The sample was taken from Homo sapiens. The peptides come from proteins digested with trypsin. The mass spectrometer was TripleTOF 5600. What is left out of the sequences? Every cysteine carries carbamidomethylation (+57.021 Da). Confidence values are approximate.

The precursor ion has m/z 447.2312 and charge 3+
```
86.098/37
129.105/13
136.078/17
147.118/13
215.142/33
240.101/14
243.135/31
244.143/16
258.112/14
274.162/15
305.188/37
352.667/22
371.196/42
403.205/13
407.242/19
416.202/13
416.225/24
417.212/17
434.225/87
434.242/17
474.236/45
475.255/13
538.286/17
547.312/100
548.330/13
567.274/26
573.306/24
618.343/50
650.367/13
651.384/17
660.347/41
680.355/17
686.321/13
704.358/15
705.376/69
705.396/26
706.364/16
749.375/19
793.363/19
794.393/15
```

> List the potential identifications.
LEQYTSAIEGTK 99%

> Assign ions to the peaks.
547.312 y5
434.225 y4
705.376 y7
618.343 y6
371.196 b3
86.098 immonium L/I
215.142 a2
243.135 b2
793.363 b7
136.078 immonium Y
274.162 y5^2+

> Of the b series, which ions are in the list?
b2, b3 and b7.

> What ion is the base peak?
The m/z 547.312 peak is y5, meaning the last 5 residues (IEGTK), charge 1+.

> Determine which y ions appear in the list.
y4, y5, y6 and y7.

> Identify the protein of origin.
Caldesmon (CALD1, Q05682), residues 679 to 690.